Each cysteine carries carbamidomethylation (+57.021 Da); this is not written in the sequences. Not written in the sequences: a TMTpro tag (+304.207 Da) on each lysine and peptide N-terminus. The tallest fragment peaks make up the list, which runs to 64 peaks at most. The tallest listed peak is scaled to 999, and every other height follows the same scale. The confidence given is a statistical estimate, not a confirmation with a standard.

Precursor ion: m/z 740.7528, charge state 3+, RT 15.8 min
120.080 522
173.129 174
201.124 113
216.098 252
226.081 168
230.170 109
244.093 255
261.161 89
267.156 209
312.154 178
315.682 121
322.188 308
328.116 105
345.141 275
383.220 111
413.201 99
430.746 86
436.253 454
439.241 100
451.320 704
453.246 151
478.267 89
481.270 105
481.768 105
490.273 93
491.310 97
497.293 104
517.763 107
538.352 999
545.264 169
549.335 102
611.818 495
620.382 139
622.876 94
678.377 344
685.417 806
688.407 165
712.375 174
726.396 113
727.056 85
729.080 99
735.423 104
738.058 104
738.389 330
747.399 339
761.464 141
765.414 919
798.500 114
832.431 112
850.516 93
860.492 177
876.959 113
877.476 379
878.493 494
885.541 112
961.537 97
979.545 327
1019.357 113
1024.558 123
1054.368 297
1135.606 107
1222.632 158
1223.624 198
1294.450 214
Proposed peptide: MLESITNELSLFSK - near certain, 99%
Elemental formula: C87[13C]14H168N18[15N]4O30S
Monoisotopic mass: 2219.2369 Da
Source protein: Enhancer of mRNA-decapping protein 3 (EDC3, Q96F86)
Organism: Homo sapiens
Precursor neutral mass: 2219.237 Da
Matched peaks:
imm. F	120.080
int SI-CO	173.129
int SI	201.124
int TN	216.098
int NE-H2O	226.081
int NE	244.093
int LF	261.161
int TNE	345.141
b1	436.253
y1	451.320
y2	538.352
b2	549.335
b3	678.377
y3	685.417
b4-H2O	747.399
b4	765.414
y4	798.500
b5-H2O	860.492
b5	878.493
y5	885.541
b6-H2O	961.537
b6	979.545
b8	1222.632

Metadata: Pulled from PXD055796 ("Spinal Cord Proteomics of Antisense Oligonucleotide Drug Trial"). Organism of origin: Homo sapiens. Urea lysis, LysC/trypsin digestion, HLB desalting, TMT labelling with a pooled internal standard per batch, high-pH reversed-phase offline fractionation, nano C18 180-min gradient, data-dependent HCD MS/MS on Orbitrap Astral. Sample details: run type: fraction series; material: spinal cord tissue; extract: high-pH reversed-phase peptide fraction; fraction: 23. Peptides were generated by digestion with trypsin. These are HCD spectra acquired on Orbitrap Astral.